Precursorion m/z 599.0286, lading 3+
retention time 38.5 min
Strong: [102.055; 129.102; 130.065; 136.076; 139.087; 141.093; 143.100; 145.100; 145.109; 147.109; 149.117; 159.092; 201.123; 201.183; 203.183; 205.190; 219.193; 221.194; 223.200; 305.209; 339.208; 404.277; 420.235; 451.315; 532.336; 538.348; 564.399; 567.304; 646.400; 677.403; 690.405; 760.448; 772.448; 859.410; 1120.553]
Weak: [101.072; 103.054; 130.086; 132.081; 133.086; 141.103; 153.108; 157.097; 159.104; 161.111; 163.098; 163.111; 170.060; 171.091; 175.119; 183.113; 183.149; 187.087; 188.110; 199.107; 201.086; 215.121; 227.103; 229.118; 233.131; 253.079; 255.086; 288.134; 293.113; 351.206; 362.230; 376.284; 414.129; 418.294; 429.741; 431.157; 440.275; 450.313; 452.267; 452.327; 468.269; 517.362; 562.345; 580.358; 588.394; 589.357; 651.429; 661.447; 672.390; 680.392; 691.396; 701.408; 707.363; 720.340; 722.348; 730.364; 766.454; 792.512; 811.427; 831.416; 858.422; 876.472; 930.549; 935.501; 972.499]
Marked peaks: y1 +K[iTRAQ8plex] = 451.315, y2 +S = 538.348, y3 +L = 651.429, y4 +D = 766.454, b1 +[iTRAQ8plex]-V = 404.277, b2 +L = 517.362, b3 +E = 646.400, b4 +N = 760.448, b6 +LG = 930.549, a1 = 376.284, imm. E = 102.055, intact tag = 305.209
Best match: [iTRAQ8plex]-VLENLGVDLSK[iTRAQ8plex] - 99%
Mods: an iTRAQ 8-plex tag on the N-terminus and an iTRAQ 8-plex tag on K11
Calculated mass: 1794.0712 Da
Mass error: -4.0 ppm
Explained intensity: 23%
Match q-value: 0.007
Protein: ATP-dependent Clp protease ATPase subunit (MAE_59550, B0JJ69)
Protein positions: 123-133
Protein's organism: Microcystis aeruginosa
Residues the ladder does not order: L5-G6

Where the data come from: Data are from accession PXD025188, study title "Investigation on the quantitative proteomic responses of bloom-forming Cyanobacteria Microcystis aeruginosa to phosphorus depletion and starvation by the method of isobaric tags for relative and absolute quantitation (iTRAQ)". Sample from Microcystis aeruginosa. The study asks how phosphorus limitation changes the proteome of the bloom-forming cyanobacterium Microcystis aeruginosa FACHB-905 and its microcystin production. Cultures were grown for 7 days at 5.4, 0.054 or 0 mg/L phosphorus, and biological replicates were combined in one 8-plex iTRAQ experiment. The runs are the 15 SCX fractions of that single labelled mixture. The digesting enzyme was trypsin. For these measurements the instrument was Q Exactive HF and fragmentation was done by HCD.